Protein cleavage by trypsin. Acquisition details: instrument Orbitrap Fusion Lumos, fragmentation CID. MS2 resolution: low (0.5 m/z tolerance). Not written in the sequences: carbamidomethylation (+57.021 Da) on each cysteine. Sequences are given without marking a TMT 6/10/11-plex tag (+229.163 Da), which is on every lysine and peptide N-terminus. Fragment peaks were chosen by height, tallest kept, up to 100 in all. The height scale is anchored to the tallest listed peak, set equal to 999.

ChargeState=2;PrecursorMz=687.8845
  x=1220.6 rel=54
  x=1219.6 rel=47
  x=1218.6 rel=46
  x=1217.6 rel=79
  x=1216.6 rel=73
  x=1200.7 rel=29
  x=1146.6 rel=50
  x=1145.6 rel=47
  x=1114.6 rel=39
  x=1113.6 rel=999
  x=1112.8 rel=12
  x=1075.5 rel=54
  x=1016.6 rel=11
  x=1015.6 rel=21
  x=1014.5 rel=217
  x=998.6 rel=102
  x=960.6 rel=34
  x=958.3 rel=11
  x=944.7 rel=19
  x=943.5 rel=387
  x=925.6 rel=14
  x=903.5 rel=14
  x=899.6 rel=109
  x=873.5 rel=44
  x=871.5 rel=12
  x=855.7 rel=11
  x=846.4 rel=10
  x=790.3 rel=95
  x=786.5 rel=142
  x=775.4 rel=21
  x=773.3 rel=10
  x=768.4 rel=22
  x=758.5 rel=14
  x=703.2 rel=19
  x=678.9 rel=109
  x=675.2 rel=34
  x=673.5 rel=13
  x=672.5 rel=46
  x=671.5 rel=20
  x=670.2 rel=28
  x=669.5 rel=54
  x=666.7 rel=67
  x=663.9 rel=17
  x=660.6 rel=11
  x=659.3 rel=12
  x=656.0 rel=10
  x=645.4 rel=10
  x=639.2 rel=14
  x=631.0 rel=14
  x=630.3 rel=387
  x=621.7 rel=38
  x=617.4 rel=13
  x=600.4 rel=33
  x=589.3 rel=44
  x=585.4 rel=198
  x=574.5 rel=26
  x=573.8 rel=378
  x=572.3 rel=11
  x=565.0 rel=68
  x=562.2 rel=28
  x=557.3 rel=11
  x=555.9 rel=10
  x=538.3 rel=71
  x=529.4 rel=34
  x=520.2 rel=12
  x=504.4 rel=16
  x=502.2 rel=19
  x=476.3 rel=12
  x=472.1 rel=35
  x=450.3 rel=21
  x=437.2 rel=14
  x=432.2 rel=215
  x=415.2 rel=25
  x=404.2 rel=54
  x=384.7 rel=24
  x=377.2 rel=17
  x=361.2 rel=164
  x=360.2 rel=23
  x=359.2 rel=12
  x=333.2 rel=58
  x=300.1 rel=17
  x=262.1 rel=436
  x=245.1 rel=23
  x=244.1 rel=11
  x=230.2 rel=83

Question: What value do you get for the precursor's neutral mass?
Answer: It comes to 1373.754 Da, via (m/z − 1.00728) × 2.

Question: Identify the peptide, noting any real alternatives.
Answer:
#1 MAPASVLVDSR (prob. 99%)

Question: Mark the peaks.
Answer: [(262.1, "y2"), (589.3, "y5"), (775.4, "y7"), (943.5, "y9"), (1014.5, "y10"), (361.2, "b1"), (432.2, "b2"), (529.4, "b3"), (600.4, "b4"), (786.5, "b6"), (899.6, "b7"), (998.6, "b8"), (1113.6, "b9"), (1200.7, "b10"), (245.1, "y2-NH3"), (360.2, "y3-NH3"), (768.4, "b6-H2O"), (333.2, "a1"), (404.2, "a2"), (678.9, "p-H2O(2+)"), (944.7, "y9 13C"), (1015.6, "y10 13C"), (1114.6, "b9 13C")]